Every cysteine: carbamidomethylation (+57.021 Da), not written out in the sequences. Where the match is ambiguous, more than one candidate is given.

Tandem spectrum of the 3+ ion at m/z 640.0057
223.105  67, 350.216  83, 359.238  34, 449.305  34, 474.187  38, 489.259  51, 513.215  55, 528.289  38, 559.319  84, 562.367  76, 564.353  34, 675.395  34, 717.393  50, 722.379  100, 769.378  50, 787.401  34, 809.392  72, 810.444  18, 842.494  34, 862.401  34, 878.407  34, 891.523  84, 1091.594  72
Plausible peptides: {"HVLVILTDMSSYAEALR": "fairly confident"}
Formula: C85H140N22O26S | Theoretical neutral mass: 1917.0030 Da | Cleavages seen: 6 of 16 | Neutral mass: 1916.995 Da | Order not shown by the fragments: H1-L3, V4-I5, L6-D8, M9-S11, A13-E14, A15-R17
Peaks accounted for: 359.238: y3 | 559.319: y5 | 722.379: y6 | 350.216: b3 | 562.367: b5 | 891.523: b8 | 1091.594: b10-H2O

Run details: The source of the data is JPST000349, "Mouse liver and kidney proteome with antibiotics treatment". The sample derives from Mus musculus. The protein sample was treated with trypsin for digestion. Acquisition instrument: TripleTOF 5600.